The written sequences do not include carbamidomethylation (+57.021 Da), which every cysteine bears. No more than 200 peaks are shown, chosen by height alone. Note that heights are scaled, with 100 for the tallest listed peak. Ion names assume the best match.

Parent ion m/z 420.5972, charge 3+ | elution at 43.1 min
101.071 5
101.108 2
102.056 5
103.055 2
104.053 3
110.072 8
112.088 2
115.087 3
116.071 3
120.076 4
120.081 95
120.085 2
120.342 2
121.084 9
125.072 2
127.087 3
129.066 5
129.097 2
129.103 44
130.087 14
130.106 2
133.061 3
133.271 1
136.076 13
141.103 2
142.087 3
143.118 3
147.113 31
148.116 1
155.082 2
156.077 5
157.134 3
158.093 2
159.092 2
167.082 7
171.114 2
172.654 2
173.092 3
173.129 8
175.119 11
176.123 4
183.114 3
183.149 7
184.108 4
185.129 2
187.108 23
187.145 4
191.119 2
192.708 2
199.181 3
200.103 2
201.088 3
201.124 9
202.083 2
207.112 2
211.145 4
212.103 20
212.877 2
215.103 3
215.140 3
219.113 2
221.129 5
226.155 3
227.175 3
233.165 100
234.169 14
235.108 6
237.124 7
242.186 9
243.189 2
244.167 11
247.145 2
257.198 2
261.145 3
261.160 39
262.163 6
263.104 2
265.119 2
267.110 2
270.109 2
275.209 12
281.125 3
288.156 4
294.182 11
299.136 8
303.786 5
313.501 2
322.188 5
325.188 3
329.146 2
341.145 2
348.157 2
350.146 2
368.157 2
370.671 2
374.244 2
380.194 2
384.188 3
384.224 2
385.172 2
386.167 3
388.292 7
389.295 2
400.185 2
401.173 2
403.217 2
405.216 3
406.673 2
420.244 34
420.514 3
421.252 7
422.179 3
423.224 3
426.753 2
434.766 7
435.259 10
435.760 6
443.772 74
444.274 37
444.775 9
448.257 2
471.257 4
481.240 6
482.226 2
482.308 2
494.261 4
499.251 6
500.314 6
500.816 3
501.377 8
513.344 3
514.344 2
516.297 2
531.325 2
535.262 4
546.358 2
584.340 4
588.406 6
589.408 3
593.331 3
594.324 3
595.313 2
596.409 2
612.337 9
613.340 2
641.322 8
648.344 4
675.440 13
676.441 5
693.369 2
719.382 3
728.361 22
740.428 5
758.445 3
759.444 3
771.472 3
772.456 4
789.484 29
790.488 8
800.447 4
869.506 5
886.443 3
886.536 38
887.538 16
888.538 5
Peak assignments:
101.108 → immonium K
120.081 → immonium F
121.084 → immonium F isotope
129.103 → y1-18
130.087 → y1-17
130.106 → y1-18 isotope
147.113 → y1
148.116 → y1 isotope
173.129 → internal-SL-28
183.114 → internal-SL-18
183.149 → internal-IP-28
184.108 → internal-PN-28
199.181 → internal-LL-28
201.124 → internal-SL
202.083 → internal-NS
211.145 → internal-IP
212.103 → internal-PN
227.175 → internal-LL
233.165 → a2
234.169 → a2 isotope
242.186 → internal-LK
243.189 → internal-LK isotope
257.198 → y2-18
261.160 → b2
262.163 → b2 isotope
275.209 → y2
281.125 → internal-PNS-18
288.156 → internal-SSL
299.136 → internal-PNS
325.188 → internal-IPN
374.244 → b3
386.167 → internal-PNSS
388.292 → y3
389.295 → y3 isotope
434.766 → y8-18^2+
435.259 → y8-17^2+
435.760 → y8-17^2+ isotope
443.772 → y8^2+
444.274 → y8^2+ isotope
444.775 → y8^2+ 2nd isotope
499.251 → internal-PNSSL
500.314 → y9^2+
500.816 → y9^2+ isotope
501.377 → y4
588.406 → y5
589.408 → y5 isotope
612.337 → internal-PNSSLL
613.340 → internal-PNSSLL isotope
675.440 → y6
676.441 → y6 isotope
771.472 → y7-18
772.456 → y7-17
789.484 → y7
790.488 → y7 isotope
869.506 → y8-17
886.536 → y8
887.538 → y8 isotope
888.538 → y8 2nd isotope
Peptide call: LFIPNSSLLKK (almost certain, 99%)
Mass error: +3.9 ppm; Intensity explained: 65%; Backbone bonds with an ion: 9 of 10

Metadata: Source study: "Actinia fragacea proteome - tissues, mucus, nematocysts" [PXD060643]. Source species: Actinia fragacea. The sample: extract: SDT buffer protein extract, trypsin digest. The sample was digested using trypsin. The spectra come from Q Exactive HF, and fragmentation was by HCD.